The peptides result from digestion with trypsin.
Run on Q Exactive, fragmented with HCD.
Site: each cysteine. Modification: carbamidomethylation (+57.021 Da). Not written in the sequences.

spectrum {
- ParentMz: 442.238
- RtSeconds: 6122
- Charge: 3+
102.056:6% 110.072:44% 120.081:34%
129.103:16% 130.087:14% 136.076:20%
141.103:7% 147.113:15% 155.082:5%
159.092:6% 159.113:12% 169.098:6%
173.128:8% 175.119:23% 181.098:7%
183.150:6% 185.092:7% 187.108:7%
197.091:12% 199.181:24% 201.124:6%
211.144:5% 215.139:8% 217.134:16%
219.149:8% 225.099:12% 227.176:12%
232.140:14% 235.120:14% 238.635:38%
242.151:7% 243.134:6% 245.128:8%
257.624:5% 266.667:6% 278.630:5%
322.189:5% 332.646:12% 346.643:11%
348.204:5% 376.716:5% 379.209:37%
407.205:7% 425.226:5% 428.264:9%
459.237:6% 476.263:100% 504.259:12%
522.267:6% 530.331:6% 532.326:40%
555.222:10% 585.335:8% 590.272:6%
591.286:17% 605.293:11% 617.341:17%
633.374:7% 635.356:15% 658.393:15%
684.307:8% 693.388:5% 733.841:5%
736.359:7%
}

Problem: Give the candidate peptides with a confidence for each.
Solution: IPHSVTVDPFGR, 0.99

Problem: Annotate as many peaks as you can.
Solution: 110.072 (imm H); 120.081 (imm F); 159.113 (int. SV-CO); 169.098 (int. SV-H2O); 173.128 (int. VT-CO); 175.119 (y1); 183.150 (a2); 187.108 (int. SV); 201.124 (int. VT); 211.144 (b2); 217.134 (int. PF-CO); 225.099 (int. HS); 232.140 (y2); 235.120 (int. PH); 238.635 (y4++); 245.128 (int. PF); 348.204 (b3); 379.209 (y3); 425.226 (b8++); 459.237 (y4-NH3); 476.263 (y4); 522.267 (int. PHSVT); 591.286 (y5); 617.341 (b6-H2O); 635.356 (b6)

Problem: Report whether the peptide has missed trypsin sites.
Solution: No site was missed.

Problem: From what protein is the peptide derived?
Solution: NHL repeat-containing protein 3 (NHLRC3, A0A8V0XGW1, Gallus gallus), residues 378 to 389.

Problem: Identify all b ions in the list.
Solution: b2, b3, b6 and b8.

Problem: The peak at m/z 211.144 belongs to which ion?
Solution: At m/z 211.144: b2, corresponding to the first 2 residues (IP), charge 1+.